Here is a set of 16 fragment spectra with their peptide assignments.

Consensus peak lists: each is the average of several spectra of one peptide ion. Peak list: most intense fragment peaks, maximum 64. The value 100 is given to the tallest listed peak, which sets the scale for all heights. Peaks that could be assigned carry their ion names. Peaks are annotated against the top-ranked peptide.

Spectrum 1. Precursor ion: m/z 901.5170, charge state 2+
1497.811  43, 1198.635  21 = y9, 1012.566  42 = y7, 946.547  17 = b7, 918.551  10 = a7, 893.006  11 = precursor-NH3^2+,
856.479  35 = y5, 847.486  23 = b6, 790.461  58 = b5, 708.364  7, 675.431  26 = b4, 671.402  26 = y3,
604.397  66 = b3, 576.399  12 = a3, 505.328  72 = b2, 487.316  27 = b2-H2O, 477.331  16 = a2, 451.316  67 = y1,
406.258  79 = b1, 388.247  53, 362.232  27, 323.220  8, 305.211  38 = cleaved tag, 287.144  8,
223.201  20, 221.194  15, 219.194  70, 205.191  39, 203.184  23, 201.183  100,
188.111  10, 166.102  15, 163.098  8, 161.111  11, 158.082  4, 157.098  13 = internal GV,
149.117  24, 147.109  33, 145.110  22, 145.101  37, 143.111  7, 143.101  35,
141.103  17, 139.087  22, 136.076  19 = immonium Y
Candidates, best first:
* [iTRAQ8plex]-TVVADGVGQGYK[iTRAQ8plex]	confident

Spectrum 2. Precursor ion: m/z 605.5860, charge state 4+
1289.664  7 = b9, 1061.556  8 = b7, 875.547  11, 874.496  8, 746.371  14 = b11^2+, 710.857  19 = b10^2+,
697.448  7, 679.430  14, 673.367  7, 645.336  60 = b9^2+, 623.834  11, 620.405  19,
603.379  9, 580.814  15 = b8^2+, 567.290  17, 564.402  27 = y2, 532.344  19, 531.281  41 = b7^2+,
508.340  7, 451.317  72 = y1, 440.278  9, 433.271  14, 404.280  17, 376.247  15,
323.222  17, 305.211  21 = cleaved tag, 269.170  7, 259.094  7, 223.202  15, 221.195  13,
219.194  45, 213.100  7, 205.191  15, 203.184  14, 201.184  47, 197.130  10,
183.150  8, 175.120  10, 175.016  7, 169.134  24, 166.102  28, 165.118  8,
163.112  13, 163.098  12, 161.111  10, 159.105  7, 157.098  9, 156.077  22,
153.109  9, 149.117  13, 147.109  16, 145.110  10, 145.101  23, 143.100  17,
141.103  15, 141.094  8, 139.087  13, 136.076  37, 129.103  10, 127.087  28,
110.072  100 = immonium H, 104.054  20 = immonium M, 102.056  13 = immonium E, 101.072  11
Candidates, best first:
* [iTRAQ8plex]-RPVSSDDVEMAINHIK[iTRAQ8plex]	fairly confident

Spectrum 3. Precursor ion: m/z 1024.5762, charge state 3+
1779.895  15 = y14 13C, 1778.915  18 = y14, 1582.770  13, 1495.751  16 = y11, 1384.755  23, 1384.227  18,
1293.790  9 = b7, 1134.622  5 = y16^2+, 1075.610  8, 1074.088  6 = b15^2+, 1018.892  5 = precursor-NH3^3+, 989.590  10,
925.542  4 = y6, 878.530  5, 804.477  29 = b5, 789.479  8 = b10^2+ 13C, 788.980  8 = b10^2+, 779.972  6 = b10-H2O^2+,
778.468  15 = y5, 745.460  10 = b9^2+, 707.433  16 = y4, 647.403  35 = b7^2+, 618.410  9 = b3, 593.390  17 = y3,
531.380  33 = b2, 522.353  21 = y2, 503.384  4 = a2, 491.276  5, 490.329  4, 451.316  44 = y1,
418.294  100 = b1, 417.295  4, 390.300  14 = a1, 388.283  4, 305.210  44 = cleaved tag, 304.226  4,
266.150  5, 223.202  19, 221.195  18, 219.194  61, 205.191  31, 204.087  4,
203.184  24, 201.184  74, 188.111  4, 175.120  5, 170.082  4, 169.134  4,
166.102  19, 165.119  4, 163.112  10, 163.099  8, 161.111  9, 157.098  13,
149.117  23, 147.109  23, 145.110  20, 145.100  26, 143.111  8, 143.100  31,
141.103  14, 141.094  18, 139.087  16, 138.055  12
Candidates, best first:
* [iTRAQ8plex]-LISADGK[iTRAQ8plex]PVSPTEENFANAAK[iTRAQ8plex]	confident

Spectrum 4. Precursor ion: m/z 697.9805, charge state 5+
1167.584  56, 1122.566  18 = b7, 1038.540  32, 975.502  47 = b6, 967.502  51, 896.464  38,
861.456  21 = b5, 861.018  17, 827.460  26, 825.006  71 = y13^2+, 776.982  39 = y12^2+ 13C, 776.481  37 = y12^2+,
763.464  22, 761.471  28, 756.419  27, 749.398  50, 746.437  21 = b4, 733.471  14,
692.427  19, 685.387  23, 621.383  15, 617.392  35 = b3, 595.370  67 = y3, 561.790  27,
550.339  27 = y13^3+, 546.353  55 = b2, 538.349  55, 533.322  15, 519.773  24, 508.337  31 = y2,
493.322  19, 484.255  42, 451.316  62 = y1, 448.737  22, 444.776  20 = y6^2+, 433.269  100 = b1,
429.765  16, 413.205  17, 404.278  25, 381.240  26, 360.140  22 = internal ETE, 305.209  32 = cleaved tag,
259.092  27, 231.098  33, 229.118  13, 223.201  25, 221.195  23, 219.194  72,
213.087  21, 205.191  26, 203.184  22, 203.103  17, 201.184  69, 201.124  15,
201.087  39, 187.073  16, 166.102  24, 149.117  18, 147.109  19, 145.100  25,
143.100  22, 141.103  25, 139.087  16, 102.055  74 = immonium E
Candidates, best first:
* [iTRAQ8plex]-QLAEDNFGETEEVAPPTLRPVPPVSGK[iTRAQ8plex]	confident

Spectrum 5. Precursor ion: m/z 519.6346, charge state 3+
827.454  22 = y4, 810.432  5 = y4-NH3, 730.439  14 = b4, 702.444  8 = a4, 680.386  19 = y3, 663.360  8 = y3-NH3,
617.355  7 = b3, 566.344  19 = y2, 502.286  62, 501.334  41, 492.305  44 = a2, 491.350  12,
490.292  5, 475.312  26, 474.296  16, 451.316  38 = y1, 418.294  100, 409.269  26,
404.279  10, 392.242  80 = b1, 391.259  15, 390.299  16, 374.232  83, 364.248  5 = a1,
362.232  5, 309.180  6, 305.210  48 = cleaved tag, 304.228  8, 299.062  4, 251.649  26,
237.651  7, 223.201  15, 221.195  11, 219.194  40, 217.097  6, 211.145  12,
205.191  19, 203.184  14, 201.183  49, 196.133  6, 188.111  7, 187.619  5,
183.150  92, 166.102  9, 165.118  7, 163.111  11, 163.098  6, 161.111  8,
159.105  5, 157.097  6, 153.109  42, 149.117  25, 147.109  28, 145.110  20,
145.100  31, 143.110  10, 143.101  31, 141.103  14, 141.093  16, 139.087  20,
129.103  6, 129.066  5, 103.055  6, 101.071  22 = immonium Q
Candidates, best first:
* [iTRAQ8plex]-SQPIFNDK[iTRAQ8plex]	confident

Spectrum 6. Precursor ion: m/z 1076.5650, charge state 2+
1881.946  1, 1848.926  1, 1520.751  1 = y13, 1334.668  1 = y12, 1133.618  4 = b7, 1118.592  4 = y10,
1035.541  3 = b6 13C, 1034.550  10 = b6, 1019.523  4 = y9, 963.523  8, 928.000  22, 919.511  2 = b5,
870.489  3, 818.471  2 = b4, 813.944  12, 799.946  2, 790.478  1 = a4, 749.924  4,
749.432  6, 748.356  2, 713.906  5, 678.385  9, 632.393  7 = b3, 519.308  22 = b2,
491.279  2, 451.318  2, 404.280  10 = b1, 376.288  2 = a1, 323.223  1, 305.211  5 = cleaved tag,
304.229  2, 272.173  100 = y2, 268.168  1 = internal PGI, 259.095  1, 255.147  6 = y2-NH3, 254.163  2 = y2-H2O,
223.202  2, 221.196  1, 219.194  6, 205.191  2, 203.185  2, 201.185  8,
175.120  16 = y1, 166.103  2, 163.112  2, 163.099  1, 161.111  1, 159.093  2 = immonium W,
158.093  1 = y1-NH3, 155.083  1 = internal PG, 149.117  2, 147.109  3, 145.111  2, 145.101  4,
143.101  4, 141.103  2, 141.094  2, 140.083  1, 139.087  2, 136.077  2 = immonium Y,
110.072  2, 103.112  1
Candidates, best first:
* [iTRAQ8plex]-VDIWTDVPGIYTTDPR	confident

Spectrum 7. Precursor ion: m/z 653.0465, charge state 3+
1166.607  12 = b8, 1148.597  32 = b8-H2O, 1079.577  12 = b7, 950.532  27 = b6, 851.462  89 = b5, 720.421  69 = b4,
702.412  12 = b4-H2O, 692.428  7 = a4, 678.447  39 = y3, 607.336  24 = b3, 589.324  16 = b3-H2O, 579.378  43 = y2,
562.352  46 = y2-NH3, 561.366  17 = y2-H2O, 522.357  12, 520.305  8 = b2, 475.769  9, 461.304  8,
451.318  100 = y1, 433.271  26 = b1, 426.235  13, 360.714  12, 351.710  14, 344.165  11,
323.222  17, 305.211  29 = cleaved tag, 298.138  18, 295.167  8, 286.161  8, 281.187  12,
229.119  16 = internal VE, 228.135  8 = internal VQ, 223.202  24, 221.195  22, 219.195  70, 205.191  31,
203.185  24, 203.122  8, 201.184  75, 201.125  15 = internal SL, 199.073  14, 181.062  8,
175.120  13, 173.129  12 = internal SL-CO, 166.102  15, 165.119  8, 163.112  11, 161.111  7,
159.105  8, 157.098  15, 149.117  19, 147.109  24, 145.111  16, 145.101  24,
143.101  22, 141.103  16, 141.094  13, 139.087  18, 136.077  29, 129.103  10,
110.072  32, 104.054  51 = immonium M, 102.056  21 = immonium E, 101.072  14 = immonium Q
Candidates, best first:
* [iTRAQ8plex]-QSSLMVESLVQK[iTRAQ8plex]	confident

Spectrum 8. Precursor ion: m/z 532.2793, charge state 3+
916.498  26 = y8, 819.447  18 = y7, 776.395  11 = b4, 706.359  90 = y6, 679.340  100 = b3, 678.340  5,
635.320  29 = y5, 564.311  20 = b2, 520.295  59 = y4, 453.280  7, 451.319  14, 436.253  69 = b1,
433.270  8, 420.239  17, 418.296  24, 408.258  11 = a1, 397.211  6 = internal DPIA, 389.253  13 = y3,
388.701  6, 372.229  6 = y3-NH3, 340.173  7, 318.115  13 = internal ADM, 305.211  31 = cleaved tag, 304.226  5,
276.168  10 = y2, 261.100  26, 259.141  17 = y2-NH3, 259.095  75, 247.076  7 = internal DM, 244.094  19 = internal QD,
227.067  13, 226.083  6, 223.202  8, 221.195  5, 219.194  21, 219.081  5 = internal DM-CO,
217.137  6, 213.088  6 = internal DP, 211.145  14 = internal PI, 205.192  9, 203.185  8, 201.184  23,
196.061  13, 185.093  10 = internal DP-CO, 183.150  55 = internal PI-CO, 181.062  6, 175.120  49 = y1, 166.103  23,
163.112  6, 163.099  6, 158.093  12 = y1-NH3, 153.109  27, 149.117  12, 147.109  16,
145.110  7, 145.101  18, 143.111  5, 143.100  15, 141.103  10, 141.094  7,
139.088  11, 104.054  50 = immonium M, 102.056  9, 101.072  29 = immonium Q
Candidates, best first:
* [iTRAQ8plex]-MQDPIADMLTR	confident

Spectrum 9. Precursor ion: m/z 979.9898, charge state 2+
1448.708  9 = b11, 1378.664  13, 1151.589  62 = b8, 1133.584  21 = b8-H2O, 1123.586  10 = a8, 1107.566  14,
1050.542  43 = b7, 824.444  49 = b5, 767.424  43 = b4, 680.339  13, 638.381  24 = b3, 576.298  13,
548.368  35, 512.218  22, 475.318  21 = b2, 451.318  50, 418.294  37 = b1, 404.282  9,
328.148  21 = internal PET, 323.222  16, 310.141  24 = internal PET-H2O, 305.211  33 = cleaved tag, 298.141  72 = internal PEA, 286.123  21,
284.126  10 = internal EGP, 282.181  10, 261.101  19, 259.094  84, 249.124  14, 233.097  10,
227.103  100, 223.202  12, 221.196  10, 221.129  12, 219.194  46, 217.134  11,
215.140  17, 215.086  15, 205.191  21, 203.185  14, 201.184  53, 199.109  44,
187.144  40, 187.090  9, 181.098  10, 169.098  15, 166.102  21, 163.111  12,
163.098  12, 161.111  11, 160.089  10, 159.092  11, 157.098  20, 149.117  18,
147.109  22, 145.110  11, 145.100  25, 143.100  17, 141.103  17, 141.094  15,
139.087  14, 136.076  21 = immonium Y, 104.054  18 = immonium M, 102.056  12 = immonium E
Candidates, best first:
* [iTRAQ8plex]-LGYEGPETPEAMTLF	confident

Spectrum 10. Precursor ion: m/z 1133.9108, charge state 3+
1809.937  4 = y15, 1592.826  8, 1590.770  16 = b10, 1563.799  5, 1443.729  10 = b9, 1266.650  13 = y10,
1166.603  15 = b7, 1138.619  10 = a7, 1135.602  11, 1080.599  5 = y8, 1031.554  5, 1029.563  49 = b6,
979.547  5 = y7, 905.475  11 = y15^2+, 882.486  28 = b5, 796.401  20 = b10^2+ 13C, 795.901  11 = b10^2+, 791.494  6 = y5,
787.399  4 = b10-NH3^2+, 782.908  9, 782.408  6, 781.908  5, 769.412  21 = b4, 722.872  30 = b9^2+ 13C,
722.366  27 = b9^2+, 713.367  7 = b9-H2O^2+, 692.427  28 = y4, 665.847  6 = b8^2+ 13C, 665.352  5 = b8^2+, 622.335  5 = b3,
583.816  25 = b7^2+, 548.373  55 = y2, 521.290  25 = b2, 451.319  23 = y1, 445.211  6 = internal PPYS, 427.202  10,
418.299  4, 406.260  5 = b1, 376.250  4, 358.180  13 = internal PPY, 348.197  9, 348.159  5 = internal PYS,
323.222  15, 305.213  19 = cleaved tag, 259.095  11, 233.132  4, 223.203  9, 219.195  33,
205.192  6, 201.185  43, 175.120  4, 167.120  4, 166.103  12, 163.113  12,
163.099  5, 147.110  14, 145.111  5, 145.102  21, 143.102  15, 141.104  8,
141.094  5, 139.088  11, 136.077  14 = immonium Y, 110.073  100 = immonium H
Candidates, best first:
* [iTRAQ8plex]-TDTFLFHYNFPPYSVGETGMVGSPK[iTRAQ8plex]	confident

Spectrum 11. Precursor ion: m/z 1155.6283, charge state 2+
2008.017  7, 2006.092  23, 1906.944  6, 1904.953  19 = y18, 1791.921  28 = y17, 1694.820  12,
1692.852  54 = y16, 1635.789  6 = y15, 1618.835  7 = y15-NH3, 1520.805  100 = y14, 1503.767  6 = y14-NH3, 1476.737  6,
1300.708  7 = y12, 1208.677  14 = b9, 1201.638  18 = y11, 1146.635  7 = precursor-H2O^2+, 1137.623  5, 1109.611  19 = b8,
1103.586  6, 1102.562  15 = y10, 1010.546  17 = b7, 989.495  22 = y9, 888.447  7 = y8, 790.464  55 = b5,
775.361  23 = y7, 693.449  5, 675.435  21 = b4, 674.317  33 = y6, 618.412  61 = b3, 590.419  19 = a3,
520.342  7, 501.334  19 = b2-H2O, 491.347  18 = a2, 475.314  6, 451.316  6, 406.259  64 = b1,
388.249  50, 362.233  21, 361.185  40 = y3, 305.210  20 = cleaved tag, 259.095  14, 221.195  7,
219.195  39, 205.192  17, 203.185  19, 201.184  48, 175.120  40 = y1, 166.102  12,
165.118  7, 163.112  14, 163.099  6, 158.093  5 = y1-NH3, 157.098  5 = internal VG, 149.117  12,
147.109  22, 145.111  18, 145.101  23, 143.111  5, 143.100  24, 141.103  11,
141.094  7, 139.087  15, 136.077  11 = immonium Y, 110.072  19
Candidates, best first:
* [iTRAQ8plex]-TLVGN[Deamidated]GYVVITITPSEGER	confident

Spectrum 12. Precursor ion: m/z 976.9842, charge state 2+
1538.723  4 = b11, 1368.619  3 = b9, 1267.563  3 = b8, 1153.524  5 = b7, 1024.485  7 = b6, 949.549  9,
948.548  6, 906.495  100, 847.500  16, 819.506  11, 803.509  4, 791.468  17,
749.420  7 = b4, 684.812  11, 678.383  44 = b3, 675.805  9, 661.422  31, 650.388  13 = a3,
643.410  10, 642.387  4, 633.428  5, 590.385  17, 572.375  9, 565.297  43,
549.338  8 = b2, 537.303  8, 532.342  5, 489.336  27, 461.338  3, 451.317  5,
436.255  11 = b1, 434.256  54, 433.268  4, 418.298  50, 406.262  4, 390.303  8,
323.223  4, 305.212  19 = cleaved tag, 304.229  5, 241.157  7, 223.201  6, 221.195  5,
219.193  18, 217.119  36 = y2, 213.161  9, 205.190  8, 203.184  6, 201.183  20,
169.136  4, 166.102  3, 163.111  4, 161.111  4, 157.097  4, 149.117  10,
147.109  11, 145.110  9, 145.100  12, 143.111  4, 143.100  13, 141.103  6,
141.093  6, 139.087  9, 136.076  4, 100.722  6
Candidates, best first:
* [iTRAQ8plex]-MIEAC[Carbamidomethyl]DENTIGVVPT	confident

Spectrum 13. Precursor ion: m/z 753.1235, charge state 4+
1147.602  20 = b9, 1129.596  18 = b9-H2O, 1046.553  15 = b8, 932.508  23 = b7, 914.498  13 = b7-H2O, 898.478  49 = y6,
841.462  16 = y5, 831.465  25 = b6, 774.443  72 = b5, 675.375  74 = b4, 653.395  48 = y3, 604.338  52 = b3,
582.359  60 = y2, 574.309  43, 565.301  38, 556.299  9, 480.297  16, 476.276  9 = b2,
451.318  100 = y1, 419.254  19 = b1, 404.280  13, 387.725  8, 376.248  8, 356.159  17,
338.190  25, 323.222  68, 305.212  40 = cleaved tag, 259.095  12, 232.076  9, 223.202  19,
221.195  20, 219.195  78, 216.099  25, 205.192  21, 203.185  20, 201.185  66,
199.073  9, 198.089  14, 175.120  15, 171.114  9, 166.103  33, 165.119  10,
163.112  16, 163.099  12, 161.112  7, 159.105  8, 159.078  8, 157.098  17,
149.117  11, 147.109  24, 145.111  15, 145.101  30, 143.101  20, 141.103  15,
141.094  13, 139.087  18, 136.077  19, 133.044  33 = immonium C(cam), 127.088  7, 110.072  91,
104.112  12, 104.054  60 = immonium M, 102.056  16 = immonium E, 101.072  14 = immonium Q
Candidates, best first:
* [iTRAQ8plex]-NGQAVGTNTIGSSEAC[Carbamidomethyl]M[Oxidation]LGGMAMK[iTRAQ8plex]	confident

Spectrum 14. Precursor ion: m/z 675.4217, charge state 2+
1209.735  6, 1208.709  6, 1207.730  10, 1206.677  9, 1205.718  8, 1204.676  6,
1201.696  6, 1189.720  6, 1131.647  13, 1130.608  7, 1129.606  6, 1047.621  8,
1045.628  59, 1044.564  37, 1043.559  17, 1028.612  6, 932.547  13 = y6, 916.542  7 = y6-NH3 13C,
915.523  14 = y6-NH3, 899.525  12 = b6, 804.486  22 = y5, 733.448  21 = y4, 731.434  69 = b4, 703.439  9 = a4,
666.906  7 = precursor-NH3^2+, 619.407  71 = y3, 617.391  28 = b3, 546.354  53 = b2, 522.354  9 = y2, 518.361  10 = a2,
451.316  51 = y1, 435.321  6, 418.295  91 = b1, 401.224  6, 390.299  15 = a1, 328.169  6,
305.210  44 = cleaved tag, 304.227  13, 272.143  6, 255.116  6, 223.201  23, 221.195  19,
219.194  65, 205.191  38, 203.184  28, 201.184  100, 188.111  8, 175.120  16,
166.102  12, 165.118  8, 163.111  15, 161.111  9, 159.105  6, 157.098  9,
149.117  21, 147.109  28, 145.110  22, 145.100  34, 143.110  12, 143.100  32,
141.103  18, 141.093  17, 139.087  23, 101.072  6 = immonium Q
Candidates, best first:
* [iTRAQ8plex]-LQANPAK[iTRAQ8plex]	confident

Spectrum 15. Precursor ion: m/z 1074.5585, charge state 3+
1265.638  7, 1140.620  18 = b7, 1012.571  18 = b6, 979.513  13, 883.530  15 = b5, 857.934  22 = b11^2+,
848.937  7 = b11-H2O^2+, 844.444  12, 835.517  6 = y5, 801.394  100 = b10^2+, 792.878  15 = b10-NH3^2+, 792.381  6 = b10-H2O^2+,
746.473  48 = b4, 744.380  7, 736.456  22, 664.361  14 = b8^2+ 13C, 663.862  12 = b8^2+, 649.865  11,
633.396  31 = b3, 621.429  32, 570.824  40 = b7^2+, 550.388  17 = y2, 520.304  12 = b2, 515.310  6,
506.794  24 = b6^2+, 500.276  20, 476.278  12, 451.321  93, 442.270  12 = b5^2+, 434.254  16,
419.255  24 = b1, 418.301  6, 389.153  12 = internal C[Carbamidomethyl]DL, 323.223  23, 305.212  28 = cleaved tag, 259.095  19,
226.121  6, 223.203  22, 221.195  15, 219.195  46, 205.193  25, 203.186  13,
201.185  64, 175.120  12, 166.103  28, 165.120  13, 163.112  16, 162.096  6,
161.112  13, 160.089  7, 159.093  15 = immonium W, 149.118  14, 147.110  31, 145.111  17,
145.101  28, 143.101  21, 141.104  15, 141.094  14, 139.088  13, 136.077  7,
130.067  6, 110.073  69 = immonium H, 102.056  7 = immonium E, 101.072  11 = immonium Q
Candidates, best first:
* [iTRAQ8plex]-NTLLHEQWC[Carbamidomethyl]DLLEEN[Deamidated]SVDAVK[iTRAQ8plex]V	confident

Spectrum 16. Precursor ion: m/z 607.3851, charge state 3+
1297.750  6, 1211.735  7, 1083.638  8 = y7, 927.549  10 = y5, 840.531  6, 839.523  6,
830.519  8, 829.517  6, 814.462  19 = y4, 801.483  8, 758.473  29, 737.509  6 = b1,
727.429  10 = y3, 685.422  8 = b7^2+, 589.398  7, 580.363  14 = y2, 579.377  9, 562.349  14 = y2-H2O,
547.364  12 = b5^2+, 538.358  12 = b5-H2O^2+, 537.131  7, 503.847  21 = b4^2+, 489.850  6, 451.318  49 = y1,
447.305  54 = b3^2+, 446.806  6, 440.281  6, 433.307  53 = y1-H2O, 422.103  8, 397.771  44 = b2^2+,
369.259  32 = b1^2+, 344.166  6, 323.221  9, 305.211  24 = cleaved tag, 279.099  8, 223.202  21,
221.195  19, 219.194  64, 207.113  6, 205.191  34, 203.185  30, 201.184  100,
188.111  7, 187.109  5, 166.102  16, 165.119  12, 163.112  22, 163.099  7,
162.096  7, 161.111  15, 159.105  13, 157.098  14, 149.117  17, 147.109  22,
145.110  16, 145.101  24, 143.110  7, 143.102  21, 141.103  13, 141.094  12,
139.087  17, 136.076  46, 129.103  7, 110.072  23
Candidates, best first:
* [iTRAQ8plex]-K[iTRAQ8plex]GVISFEK[iTRAQ8plex]	confident

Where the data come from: Source organism: Escherichia coli. Dissociation method: HCD.